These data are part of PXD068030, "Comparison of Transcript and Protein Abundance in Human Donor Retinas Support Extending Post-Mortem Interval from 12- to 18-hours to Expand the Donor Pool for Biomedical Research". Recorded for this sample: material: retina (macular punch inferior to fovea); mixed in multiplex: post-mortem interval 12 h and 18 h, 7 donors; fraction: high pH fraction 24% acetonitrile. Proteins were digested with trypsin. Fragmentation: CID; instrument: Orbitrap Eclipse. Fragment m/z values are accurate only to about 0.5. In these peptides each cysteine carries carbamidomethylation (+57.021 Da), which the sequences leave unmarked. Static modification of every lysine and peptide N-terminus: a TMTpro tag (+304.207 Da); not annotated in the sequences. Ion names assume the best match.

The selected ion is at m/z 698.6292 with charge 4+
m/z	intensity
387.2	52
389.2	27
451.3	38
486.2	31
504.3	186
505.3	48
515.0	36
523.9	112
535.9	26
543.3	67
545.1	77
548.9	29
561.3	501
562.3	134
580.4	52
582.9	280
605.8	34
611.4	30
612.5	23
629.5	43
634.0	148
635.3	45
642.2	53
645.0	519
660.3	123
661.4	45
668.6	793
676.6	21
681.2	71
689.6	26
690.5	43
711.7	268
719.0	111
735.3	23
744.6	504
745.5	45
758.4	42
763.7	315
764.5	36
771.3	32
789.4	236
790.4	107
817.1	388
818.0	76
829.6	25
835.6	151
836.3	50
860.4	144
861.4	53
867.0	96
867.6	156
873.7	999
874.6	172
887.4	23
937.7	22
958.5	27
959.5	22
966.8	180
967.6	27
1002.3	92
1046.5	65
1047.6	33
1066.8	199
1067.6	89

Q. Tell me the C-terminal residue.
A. Arginine (R).

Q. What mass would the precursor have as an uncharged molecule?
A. Using (m/z − 1.00728) × 4, the mass is 2790.488 Da.

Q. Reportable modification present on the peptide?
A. No, there is none to report.

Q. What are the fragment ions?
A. {"389.2": "y3", "504.3": "y4", "561.3": "y5", "660.3": "y6", "789.4": "y7", "860.4": "y8", "1046.5": "y9", "523.9": "y9^2", "763.7": "y14^2", "634.0": "b9^2", "719.0": "b11^2", "817.1": "b13^2", "873.7": "b14^2", "966.8": "b15^2", "1002.3": "b16^2", "1066.8": "b17^2", "486.2": "y4-H2O", "543.3": "y5-H2O", "771.3": "y7-H2O", "505.3": "y4 M+1", "562.3": "y5 M+1", "661.4": "y6 M+1", "790.4": "y7 M+1", "861.4": "y8 M+1", "1047.6": "y9 M+1"}

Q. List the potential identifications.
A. GPEEEHLGILGPVIWAEVGDTIR
Estimated probability: 0.99